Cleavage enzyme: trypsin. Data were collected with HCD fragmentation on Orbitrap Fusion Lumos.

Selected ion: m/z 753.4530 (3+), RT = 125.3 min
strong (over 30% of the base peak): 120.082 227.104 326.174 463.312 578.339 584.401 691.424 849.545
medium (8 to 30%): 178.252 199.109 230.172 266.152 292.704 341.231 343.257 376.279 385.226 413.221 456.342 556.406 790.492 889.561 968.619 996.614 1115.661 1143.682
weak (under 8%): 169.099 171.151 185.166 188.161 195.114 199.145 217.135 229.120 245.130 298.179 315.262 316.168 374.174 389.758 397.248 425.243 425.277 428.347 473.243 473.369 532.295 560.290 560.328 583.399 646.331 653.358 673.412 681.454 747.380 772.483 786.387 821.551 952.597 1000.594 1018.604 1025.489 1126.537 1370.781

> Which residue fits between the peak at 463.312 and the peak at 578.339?
The gap comes to 115.027. The residue that fits is aspartate (D), residue mass 115.027.

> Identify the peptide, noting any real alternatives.
(tmt)-ILQPPAFFPEVVLDSK(tmt) [99%]

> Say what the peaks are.
376.279 [y(1)], 463.312 [y(2)], 578.339 [y(3)], 691.424 [y(4)], 790.492 [y(5)], 889.561 [y(6)], 1018.604 [y(7)], 1115.661 [y(8)], 343.257 [b(1)], 456.342 [b(2)], 584.401 [b(3)], 681.454 [b(4)], 849.545 [b(6)], 996.614 [b(7)], 1143.682 [b(8)], 560.328 [y(3)-H2O], 673.412 [y(4)-H2O], 772.483 [y(5)-H2O], 1000.594 [y(7)-H2O], 315.262 [a(1)], 428.347 [a(2)], 556.406 [a(3)], 821.551 [a(6)], 968.619 [a(7)], 169.099 [int PA], 171.151 [int VV-CO], 195.114 [int PP], 199.109 [int PE-CO], 199.145 [int VV], 217.135 [int FP-CO], 227.104 [int PE], 229.120 [int EV], 245.130 [int FP], 266.152 [int PPA], 316.168 [int PAF], 326.174 [int PEV], 374.174 [int FPE], 413.221 [int PPAF], 425.243 [int PEVV], 473.243 [int FPEV], 560.290 [int PPAFF], 653.358 [int PEVVLD], 120.082 [F immonium], 230.172 [tag ion]

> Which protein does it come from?
Transcriptional regulator, Crp/Fnr family (Dhaf_2762, B8FWH5), residues 76 to 91.

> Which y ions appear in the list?
y1, y2, y3, y4, y5, y6, y7 and y8.

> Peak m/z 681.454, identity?
The peak at m/z 681.454 is assigned to b(4), which represents the first 4 residues (ILQP), charge 1+.

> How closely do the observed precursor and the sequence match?
The theoretical value, m/z 753.4449, yields a relative error of +10.8 ppm.